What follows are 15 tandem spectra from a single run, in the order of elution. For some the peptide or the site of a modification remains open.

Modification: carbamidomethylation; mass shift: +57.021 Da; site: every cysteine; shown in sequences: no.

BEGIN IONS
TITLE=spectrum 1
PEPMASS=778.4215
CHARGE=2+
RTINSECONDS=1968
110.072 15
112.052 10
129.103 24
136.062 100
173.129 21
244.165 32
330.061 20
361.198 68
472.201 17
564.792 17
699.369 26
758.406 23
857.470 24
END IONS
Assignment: RDIHVHVPEGATPK (uncertain)
Fragment annotation: 110.072 = imm. H, 129.103 = y1-H2O, 244.165 = y2, 699.369 = y7, 758.406 = b6, 857.470 = b7

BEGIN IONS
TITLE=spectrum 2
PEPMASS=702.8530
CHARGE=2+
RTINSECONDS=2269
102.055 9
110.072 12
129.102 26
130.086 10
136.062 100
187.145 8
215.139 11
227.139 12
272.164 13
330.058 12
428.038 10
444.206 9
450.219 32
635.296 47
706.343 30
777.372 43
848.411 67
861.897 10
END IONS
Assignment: GDLTGIAAAGQSSEK (probable)
Fragment annotation: 102.055 = imm. E, 129.102 = y1-H2O, 130.086 = y1-NH3, 187.145 = internal-LT-CO, 215.139 = internal-LT, 444.206 = b5, 450.219 = y4, 635.296 = y6, 706.343 = y7, 777.372 = y8, 848.411 = y9

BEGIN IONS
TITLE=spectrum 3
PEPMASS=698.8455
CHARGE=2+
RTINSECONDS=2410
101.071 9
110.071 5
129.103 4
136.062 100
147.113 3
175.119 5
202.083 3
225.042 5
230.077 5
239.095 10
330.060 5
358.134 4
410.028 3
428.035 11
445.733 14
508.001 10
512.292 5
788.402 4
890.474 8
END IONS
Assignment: DNQLIDADHISR (probable)
Fragment annotation: 101.071 = imm. Q, 110.071 = imm. H, 175.119 = y1, 202.083 = a2, 230.077 = b2, 358.134 = b3, 512.292 = y4

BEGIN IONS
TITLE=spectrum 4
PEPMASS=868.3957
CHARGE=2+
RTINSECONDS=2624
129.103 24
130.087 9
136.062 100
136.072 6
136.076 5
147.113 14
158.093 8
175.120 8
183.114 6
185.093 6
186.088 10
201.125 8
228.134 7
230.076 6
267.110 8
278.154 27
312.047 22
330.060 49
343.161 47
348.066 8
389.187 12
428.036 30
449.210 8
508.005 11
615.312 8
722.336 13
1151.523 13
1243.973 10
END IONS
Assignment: LNDIEYHESIDEMK (probable)
Fragment annotation: 129.103 = y1-H2O, 130.087 = y1-NH3, 136.076 = imm. Y, 147.113 = y1, 228.134 = b2, 278.154 = y2, 343.161 = b3, 389.187 = y3-H2O, 722.336 = y6

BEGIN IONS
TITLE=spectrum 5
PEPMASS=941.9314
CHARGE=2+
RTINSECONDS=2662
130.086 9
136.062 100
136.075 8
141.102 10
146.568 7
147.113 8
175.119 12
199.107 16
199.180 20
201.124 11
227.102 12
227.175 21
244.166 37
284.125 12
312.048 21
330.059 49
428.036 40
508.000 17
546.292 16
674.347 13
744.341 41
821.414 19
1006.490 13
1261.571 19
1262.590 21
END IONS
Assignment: IIAPEGS[Phospho]ENAFQTSNPK (secure)
Fragment annotation: 130.086 = y1-NH3, 147.113 = y1, 199.180 = a2, 227.175 = b2, 244.166 = y2, 284.125 = internal-PEG, 546.292 = y5, 674.347 = y6, 744.341 = y14-H3PO4(2+), 821.414 = y7, 1006.490 = y9, 1261.571 = y12-H3PO4

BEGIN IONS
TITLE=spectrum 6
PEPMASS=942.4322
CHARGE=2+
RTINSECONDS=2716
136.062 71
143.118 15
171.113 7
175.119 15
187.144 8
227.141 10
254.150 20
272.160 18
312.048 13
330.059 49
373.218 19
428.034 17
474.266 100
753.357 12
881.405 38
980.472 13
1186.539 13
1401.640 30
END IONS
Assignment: GITINTS[Phospho]HVEYDTPTR (favoured); GITINT[Phospho]SHVEYDTPTR (outside chance)
From protein: Elongation factor Tu (tufA, A6TEX7) | Taxon: Klebsiella pneumoniae
Fragment annotation under the best match: 143.118 = a2, 171.113 = b2, 175.119 = y1, 254.150 = b3-H2O, 272.160 = b3, 373.218 = y3, 474.266 = y4, 881.405 = y7, 980.472 = y8, 1186.539 = y10-H3PO4, 1401.640 = y12-H3PO4

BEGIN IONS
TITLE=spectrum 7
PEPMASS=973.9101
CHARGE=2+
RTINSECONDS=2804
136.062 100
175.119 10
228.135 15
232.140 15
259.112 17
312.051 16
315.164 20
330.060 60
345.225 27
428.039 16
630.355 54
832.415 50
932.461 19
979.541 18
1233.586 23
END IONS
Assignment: LNSMS[Phospho]TGSQESDGIDLGR (uncertain); LNSMST[Phospho]GSQESDGIDLGR (outside chance); LNSMSTGS[Phospho]QESDGIDLGR (outside chance)
Fragment annotation under the best match: 175.119 = y1, 228.135 = b2, 232.140 = y2, 315.164 = b3, 345.225 = y3, 630.355 = y6, 832.415 = y8

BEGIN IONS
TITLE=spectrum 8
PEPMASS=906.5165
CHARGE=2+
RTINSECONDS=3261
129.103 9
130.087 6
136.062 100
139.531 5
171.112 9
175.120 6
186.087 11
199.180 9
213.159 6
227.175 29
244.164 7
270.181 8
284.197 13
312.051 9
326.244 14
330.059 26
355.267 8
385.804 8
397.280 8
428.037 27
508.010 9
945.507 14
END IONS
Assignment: ILVAVGNVTGVGQVSDGVK (uncertain)
Fragment annotation: 129.103 = y1-H2O, 130.087 = y1-NH3, 199.180 = a2, 227.175 = b2, 270.181 = internal-VAV, 284.197 = internal-LVA, 326.244 = b3, 397.280 = b4, 945.507 = y10

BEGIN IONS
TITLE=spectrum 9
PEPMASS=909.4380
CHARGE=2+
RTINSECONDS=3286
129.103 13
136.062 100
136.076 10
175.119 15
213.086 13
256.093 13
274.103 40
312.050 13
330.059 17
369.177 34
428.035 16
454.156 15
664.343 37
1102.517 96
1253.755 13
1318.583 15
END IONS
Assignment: DGTLISEPPEDFQVDR (probable)
From protein: Histidine biosynthesis bifunctional protein HisB (hisB, A6TBC5) | Taxon: Klebsiella pneumoniae
Fragment annotation: 175.119 = y1, 256.093 = b3-H2O, 274.103 = b3, 369.177 = b4-H2O, 664.343 = y5, 1102.517 = y9, 1318.583 = y11

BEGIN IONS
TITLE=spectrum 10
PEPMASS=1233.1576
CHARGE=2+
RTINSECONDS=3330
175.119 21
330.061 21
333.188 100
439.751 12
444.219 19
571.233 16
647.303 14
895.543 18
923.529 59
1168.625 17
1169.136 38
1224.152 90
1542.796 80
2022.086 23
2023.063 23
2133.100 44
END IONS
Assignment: EGTRPAVVIPTNEELVIAQDASR (probable)
Fragment annotation: 175.119 = y1, 333.188 = y3, 444.219 = b4, 571.233 = internal-PTNEE, 647.303 = y6, 923.529 = b9, 1168.625 = y22(2+), 1169.136 = y22(2+) isotope, 1224.152 = p-H2O(2+), 2022.086 = y19, 2133.100 = b20

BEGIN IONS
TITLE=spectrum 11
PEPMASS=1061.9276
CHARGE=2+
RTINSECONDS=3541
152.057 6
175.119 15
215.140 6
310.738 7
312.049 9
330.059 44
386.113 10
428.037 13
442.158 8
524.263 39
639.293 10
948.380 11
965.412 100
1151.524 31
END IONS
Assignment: S[Phospho]SSCIEEVSVPNDDWYR (outside chance); SS[Phospho]SCIEEVSVPNDDWYR (outside chance); SSS[Phospho]CIEEVSVPNDDWYR (outside chance)
Fragment annotation under the best match: 175.119 = y1, 442.158 = internal-PNDD, 524.263 = y3, 639.293 = y4, 948.380 = y7-NH3, 965.412 = y7, 1151.524 = y9

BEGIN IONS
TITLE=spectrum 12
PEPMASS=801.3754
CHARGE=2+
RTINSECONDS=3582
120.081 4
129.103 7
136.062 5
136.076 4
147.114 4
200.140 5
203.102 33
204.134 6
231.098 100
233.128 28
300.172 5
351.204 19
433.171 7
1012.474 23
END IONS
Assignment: TEVPYGDQVFDFGK (probable)
Fragment annotation: 120.081 = imm. F, 129.103 = y1-H2O, 136.076 = imm. Y, 147.114 = y1, 203.102 = a2, 204.134 = y2, 231.098 = b2, 351.204 = y3, 433.171 = internal-PYGD, 1012.474 = y9

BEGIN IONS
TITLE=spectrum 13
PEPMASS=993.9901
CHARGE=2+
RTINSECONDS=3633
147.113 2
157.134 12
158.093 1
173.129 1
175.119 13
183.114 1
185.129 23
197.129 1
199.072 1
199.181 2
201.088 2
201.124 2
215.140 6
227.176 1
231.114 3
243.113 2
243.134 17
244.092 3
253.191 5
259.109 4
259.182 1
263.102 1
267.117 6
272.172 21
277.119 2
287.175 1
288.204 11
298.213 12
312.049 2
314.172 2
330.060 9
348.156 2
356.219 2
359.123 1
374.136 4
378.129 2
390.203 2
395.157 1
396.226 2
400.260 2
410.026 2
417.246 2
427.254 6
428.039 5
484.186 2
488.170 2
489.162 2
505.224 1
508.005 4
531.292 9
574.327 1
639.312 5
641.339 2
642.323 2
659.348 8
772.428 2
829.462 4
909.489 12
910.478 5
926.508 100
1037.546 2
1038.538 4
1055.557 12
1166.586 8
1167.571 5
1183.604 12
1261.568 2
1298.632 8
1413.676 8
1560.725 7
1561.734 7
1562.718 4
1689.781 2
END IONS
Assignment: ALLEFDDQEPGLQNEIR (secure)
Fragment annotation: 157.134 = a2, 158.093 = y1-NH3, 175.119 = y1, 185.129 = b2, 199.181 = internal-LL-CO, 215.140 = internal-LE-CO, 227.176 = internal-LL, 243.134 = internal-LE, 244.092 = internal-DQ, 259.109 = internal-EF-H2O, 263.102 = internal-FD, 277.119 = internal-EF, 288.204 = y2, 298.213 = b3, 356.219 = internal-LLE, 359.123 = internal-DDQ, 378.129 = internal-FDD, 390.203 = internal-LEF, 396.226 = internal-PGLQ, 417.246 = y3, 427.254 = b4, 531.292 = y4, 574.327 = b5, 639.312 = internal-PGLQNE, 641.339 = y5-H2O, 642.323 = y5-NH3, 659.348 = y5, 772.428 = y6, 829.462 = y7, 909.489 = y8-NH3, 926.508 = y8, 1037.546 = y9-H2O, 1038.538 = y9-NH3, 1055.557 = y9, 1166.586 = y10-NH3, 1183.604 = y10, 1298.632 = y11, 1413.676 = y12, 1560.725 = y13, 1561.734 = y13 isotope, 1689.781 = y14

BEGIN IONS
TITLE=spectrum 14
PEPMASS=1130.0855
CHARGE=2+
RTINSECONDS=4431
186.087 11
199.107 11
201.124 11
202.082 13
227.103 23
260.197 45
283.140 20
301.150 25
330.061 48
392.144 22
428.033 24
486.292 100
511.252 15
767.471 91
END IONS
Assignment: NSVIDEFVVCDTIPLAPEIK (probable)
Fragment annotation: 199.107 = internal-PE-CO, 202.082 = b2, 227.103 = internal-PE, 260.197 = y2, 283.140 = b3-H2O, 301.150 = b3, 392.144 = internal-DEF, 486.292 = y4, 511.252 = b5-H2O, 767.471 = y7

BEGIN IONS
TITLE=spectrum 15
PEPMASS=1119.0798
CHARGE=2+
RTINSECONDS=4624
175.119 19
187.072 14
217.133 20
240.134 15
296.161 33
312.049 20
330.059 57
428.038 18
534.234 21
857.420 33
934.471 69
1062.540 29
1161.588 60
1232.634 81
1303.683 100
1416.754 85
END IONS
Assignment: VGATDYTILAAVQGSELELMR (probable)
Fragment annotation: 175.119 = y1, 934.471 = b9, 1062.540 = y9, 1161.588 = y10, 1232.634 = y11, 1303.683 = b13, 1416.754 = y13

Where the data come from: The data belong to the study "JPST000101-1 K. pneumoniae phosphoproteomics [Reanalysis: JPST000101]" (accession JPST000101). The sample was prepared from Klebsiella pneumoniae. Phosphoproteomics of bacteria using a phosphopeptide enrichment protocol designed to identify over 1000 phosphopeptides from a single bacterial sample, used to define serine/threonine phosphorylation motifs. Recorded for this sample: extract: phosphopeptide enrichment. Cleaved with trypsin. The spectra were recorded on TripleTOF 5600.